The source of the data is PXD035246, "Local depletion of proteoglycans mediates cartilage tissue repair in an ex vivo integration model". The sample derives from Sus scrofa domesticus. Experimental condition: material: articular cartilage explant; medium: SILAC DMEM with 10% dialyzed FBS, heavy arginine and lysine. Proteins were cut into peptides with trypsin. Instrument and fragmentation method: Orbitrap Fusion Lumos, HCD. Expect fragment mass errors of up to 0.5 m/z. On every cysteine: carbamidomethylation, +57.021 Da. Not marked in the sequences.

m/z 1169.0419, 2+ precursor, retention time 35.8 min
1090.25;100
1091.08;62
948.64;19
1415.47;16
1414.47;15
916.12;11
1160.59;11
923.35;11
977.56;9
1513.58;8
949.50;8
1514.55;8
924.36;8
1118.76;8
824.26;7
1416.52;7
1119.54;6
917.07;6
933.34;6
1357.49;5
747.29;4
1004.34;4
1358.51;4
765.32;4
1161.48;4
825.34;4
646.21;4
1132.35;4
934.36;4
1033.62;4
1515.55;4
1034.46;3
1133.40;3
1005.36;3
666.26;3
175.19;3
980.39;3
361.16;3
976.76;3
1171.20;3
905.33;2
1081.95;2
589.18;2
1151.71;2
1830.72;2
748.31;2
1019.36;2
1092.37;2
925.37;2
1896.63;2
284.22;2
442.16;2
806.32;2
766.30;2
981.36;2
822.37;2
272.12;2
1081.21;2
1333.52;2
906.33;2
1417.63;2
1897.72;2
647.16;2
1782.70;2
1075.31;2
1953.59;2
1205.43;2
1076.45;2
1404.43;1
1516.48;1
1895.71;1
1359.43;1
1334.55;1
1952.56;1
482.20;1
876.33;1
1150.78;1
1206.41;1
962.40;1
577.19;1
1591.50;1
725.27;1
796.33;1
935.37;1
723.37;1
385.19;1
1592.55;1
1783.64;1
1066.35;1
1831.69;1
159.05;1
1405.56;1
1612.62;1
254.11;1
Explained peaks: 175.19 y1; 361.16 y3; 589.18 y5; 646.21 y6; 647.16 y6 isotope; 747.29 y7; 748.31 y7 isotope; 824.26 b9; 825.34 b9 isotope; 876.33 y8; 905.33 b10-H2O; 906.33 b10-H2O isotope; 923.35 b10; 924.36 b10 isotope; 933.34 y9; 934.36 y9 isotope; 948.64 y20 2+; 976.76 y21 2+; 980.39 b11; 981.36 b11 isotope; 1004.34 y10; 1005.36 y10 isotope; 1033.62 y22 2+; 1090.25 y23 2+; 1132.35 y12; 1133.40 y12 isotope; 1205.43 b13; 1206.41 b13 isotope; 1333.52 b15; 1334.55 b15 isotope; 1357.49 y14; 1358.51 y14 isotope; 1414.47 y15; 1415.47 y15 isotope; 1513.58 y16; 1514.55 y16 isotope
Proposed sequence: TGP(ox)P(ox)GP(ox)P(ox)GVVGPQGAAGETGPMGER
Est. probability: 75%